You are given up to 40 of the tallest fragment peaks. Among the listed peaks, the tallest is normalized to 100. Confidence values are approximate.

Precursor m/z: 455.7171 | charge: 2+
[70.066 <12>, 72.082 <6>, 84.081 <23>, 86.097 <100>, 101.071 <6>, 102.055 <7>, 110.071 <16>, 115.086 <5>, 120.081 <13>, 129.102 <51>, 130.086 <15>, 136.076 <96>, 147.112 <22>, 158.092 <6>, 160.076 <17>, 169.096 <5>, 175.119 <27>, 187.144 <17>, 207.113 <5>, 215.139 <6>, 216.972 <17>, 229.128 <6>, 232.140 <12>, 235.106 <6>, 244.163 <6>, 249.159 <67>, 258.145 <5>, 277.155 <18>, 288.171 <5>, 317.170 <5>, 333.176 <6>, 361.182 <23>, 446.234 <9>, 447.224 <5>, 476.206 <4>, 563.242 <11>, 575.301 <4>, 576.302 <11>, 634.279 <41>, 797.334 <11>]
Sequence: IYASDEGR
Match probability: 0.99
Modified residues: none | Chemical formula: C38H59N11O15 | Monoisotopic mass: 909.4192 Da | Explained intensity: 60% | Bonds covered: 7 of 7 | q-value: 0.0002 | Residues the ladder does not order: none
Fragment assignments:
[70.066 <12> = unassigned, 72.082 <6> = unassigned, 84.081 <23> = unassigned, 86.097 <100> = Imm-L/I, 101.071 <6> = unassigned, 102.055 <7> = Imm-E, 110.071 <16> = unassigned, 115.086 <5> = unassigned, 120.081 <13> = unassigned, 129.102 <51> = unassigned, 130.086 <15> = unassigned, 136.076 <96> = Imm-Y, 147.112 <22> = unassigned, 158.092 <6> = y1-NH3, 160.076 <17> = unassigned, 169.096 <5> = unassigned, 175.119 <27> = y1, 187.144 <17> = unassigned, 207.113 <5> = internal YA-CO, 215.139 <6> = unassigned, 216.972 <17> = unassigned, 229.128 <6> = unassigned, 232.140 <12> = y2, 235.106 <6> = internal YA, 244.163 <6> = unassigned, 249.159 <67> = a2, 258.145 <5> = unassigned, 277.155 <18> = b2, 288.171 <5> = unassigned, 317.170 <5> = unassigned, 333.176 <6> = unassigned, 361.182 <23> = y3, 446.234 <9> = unassigned, 447.224 <5> = unassigned, 476.206 <4> = y4, 563.242 <11> = y5, 575.301 <4> = unassigned, 576.302 <11> = unassigned, 634.279 <41> = y6, 797.334 <11> = y7]

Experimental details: Organism(s): Mus musculus. Sample conditions: strain: C57BL/6; material: jejunum enterocytes. The digesting enzyme was trypsin. The spectra were recorded with HCD fragmentation.